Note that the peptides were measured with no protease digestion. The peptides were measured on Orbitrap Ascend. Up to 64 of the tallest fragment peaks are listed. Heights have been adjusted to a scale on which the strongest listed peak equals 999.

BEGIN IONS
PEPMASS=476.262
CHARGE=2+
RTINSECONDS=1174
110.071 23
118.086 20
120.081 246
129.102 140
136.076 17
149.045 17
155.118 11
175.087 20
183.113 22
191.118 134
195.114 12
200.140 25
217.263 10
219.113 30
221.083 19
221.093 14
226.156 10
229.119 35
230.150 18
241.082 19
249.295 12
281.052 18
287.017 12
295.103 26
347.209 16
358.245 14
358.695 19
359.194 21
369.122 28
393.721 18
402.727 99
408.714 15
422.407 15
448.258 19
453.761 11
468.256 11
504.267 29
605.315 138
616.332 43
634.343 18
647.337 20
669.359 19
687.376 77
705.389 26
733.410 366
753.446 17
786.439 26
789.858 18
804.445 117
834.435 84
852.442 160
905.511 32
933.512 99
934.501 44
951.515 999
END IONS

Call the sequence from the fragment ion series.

The precursor at m/z 476.262 with charge 2+ has a neutral mass of 950.509 Da.

y ladder as read from the C-terminus, with water plus a proton (19.018) as the base:
y1 118.086: +99.068 = V
y ion 504.267: +386.181 = residues not identified by this step
y ion 605.315: +101.048 = T
y ion 733.410: +128.095 = K
y ion 804.445: +71.035 = A
Subtracting the last y ion from MH+: 147.07 = F

Series: b; read from: N-terminus; start: a proton (1.007):
b2 219.113: +218.106 = maybe A + F; order not shown
b3 347.209: +128.096 = K
b4 448.258: +101.049 = T
b6 705.389: +257.131 = maybe A + W, or E + K, or R + T; order not shown
b7 834.435: +129.046 = E
Whole peptide (MH+, less water) minus the last b ion: 99.07 = V

What the steps support is FAKT<gap 257.131>EV; they leave the rest open.

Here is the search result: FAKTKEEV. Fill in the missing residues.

257.131 = KE (calculated 257.138)
Total: 950.507 Da calculated, 950.509 Da from the precursor.

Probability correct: 99%
Peaks accounted for:
ion	m/z
precursor	951.515
y6	733.410
immonium F	120.081
y5	605.315
a2	191.118
y7	804.445
y7(2+)	402.727
b7	834.435
b6-18	687.376
y2-18	229.119
b2	219.113
y4	504.267
b6	705.389
y7-18	786.439
int. AK	200.140
int. TKE	359.194
y1	118.086
y6-17(2+)	358.695
b4	448.258
int. KT	230.150
y7-18(2+)	393.721
b3	347.209
b7-18(2+)	408.714
int. KTK	358.245